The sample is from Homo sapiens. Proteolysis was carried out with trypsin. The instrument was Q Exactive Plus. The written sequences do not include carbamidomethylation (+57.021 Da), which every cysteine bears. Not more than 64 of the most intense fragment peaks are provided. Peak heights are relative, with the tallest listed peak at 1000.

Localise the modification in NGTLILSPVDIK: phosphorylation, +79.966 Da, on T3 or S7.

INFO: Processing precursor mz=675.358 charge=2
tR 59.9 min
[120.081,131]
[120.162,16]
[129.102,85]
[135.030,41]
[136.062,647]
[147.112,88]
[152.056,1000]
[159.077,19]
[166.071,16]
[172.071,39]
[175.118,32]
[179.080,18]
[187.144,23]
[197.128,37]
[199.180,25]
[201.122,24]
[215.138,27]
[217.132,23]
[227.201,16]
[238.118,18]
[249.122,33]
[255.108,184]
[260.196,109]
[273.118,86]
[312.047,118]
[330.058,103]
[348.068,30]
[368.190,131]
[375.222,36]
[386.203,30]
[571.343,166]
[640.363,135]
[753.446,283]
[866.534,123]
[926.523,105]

S7 bears the modification, and the peptide is NGTLILS[Phospho]PVDIK. Take b3 at 273.118 and b4 at 386.203: this evidence fits S7 and not T3.

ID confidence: 0.99
Peak annotations:
- 753.45: y7-H3PO4
- 255.11: b3-H2O
- 571.34: y5
- 640.36: y6-H3PO4
- 368.19: b4-H2O
- 866.53: y8-H3PO4
- 260.20: y2
- 147.11: y1
- 273.12: b3
- 129.10: y1-H2O
- 172.07: b2
- 375.22: y3
- 386.20: b4